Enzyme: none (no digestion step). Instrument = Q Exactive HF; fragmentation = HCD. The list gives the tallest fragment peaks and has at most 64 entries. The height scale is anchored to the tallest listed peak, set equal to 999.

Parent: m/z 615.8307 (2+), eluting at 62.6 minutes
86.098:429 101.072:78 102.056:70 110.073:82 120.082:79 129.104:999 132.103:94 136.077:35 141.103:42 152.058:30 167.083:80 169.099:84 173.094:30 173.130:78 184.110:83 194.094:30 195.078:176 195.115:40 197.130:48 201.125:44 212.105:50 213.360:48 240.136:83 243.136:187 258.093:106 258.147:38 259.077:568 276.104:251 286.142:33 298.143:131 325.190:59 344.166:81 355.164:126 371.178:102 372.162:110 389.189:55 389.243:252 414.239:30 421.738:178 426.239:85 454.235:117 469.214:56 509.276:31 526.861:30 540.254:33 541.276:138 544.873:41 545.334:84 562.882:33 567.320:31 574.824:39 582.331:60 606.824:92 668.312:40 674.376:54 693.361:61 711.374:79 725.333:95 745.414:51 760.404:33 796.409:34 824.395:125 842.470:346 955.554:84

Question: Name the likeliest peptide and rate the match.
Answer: QM[+15.9949]LPAEGVKEL - near certain

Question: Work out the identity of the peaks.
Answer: b2-NH3 259.077, imm L/I 86.098, y8 842.470, y3 389.243, b2 276.104, y2-H2O 243.136, y8^2 421.738, b10-H2O^2 541.276, PAE internal 298.143, PAEG internal 355.164, PAEGV internal 454.235, b3-NH3 372.162, b2-H2O 258.093, b3-H2O 371.178, b7-H2O 725.333, y1 132.103, precursor-H2O^2 606.824, PA internal 169.099, y9 955.554, y5 545.334, KE-H2O internal 240.136, a1 101.072, imm E 102.056, PAEGVK internal 582.331, b3-CH4SO 325.190, b4-NH3 469.214, b3 389.189, y6 674.376, y7 745.414, b2-CH4SO 212.105, PA-CO internal 141.103, b6-H2O 668.312, KE internal 258.147, b5-NH3 540.254, EGV internal 286.142, EGVK internal 414.239